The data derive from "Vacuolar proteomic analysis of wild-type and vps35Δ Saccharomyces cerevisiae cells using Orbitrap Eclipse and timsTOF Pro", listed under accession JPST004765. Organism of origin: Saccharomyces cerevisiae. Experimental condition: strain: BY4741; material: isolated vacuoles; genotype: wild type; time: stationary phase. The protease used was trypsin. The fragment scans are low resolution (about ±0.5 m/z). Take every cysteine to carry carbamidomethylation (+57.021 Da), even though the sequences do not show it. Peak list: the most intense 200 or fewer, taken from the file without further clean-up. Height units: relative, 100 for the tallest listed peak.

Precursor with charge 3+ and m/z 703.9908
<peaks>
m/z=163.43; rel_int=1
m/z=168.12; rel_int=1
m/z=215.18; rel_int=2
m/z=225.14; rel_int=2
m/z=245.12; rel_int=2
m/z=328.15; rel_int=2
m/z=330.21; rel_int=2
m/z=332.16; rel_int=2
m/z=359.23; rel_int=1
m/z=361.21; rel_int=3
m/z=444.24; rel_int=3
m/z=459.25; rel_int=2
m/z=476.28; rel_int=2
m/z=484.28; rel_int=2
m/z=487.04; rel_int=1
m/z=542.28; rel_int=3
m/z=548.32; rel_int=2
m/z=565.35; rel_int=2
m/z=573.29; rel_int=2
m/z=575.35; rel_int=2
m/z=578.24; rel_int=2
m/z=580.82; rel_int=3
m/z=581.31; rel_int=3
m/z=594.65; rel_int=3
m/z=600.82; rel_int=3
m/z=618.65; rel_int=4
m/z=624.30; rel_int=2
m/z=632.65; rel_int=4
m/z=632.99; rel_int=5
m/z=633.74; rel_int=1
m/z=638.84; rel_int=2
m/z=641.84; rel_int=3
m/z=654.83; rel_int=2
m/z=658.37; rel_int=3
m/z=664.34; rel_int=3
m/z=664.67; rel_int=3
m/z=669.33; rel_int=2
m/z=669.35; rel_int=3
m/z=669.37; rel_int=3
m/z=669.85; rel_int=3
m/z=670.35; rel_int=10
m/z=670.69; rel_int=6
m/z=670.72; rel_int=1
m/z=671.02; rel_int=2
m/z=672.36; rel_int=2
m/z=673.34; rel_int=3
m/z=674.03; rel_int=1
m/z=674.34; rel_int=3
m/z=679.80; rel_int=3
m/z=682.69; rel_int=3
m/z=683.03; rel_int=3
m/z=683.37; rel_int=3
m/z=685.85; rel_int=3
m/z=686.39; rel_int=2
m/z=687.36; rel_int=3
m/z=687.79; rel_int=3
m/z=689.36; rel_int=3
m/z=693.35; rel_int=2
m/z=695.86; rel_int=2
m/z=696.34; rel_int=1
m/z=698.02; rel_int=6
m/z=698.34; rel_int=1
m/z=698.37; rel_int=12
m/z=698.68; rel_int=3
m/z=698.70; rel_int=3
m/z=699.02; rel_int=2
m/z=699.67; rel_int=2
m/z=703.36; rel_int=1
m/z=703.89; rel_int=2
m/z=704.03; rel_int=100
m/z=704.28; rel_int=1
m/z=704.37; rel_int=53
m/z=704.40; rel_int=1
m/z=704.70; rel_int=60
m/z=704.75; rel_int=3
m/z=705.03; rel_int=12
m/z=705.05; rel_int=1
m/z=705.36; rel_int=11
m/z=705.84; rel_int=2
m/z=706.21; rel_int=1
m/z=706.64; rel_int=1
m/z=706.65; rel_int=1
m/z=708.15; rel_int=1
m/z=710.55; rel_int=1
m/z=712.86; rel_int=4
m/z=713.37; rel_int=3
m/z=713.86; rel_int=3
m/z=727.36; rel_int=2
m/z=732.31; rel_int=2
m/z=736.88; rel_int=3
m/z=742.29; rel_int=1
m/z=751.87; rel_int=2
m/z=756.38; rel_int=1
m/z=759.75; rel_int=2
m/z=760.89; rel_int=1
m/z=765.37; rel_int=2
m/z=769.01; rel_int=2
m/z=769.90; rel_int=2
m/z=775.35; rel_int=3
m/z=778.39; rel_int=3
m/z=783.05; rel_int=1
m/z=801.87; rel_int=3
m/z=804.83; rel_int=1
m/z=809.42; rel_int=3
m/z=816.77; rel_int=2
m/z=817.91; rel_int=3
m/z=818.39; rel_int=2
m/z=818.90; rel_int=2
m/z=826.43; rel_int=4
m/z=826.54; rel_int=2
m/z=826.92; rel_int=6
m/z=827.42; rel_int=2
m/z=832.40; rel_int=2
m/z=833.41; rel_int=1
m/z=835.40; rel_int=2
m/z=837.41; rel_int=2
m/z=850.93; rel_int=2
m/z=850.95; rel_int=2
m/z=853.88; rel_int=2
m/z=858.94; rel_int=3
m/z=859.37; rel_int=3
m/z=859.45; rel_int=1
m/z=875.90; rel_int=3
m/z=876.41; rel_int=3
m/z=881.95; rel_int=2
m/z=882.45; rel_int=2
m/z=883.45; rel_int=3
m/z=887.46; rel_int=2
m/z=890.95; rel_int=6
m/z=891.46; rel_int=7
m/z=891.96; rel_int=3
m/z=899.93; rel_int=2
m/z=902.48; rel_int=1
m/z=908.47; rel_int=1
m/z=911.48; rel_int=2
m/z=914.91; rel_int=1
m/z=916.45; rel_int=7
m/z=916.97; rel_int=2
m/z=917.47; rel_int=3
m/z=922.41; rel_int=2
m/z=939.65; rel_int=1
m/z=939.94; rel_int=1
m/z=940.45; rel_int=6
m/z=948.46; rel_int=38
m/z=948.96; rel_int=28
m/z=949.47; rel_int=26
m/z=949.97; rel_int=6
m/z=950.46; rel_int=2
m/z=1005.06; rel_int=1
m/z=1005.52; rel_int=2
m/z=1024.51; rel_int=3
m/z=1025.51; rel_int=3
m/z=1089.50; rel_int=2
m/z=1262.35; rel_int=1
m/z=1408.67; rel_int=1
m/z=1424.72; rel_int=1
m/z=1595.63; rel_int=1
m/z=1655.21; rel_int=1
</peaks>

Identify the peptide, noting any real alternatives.
TIDENISHLHDNM(+15.99)QNANK
Estimated confidence: secure

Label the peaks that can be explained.
215.18: b2
330.21: b3
332.16: y3
459.25: b4
573.29: b5
580.82: b10^2
600.82: y10^2
632.99: y16^3
670.35: y17^3
698.37: prec-18^3
712.86: y12^2
826.43: y14^2
835.40: y7
890.95: y15^2
916.45: b16-18^2
948.46: y16^2
1424.72: y12